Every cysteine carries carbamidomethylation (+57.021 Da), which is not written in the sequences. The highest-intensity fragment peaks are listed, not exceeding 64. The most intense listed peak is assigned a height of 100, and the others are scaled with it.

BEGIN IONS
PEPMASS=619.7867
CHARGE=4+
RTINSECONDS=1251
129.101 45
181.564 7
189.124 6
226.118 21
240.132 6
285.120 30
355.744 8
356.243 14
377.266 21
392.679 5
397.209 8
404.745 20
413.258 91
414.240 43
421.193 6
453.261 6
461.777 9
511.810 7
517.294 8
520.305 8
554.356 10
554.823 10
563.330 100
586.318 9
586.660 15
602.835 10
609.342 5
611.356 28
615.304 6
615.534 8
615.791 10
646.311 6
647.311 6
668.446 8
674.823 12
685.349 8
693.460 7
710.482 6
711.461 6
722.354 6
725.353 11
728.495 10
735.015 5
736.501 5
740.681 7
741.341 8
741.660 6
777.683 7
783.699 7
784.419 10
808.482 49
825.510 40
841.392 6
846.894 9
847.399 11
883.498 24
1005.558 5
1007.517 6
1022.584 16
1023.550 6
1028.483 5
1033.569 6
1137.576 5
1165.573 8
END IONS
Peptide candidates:
1) KQSESSHGWTGPSTGVRQGSHHE, probability 0.90
Modifications: none
Formula: C102H154N36O37
Error: -4.0 ppm
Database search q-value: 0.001
Protein: Filaggrin (FLG, P20930)
Peak annotations: y2 at 285.120 | y12²⁺ at 646.311 | y13²⁺ at 674.823 | y14²⁺ at 725.353 | y16²⁺ at 846.894 | b6 at 647.311 | b7²⁺ at 392.679 | b8 at 841.392 | b8²⁺ at 421.193 | b2-NH3 at 240.132 | precursor-NH3⁴⁺ at 615.534 | y16²⁺ M+1 at 847.399

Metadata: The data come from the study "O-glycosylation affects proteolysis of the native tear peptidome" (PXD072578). In terms of species, the sample is from Homo sapiens. Endogenous (native) tear fluid peptides were profiled to characterise circulating O-glycopeptides and how O-glycan proximity affects proteolytic cleavage. Tear fluid from two individual donors and one pooled sample was analysed label-free without enzymatic digestion. Tear proteins reduced (DTT) and alkylated (IAA), passed through 10 kDa filter; filtrate peptides desalted on Strata-X SPE; nanoLC on Ultimate3000 with Orbitrap Eclipse, HCD-product-dependent ETD/EThcD; Byonic search. The workflow contained no protease digestion step. Which instrument and fragmentation? Orbitrap Eclipse and HCD.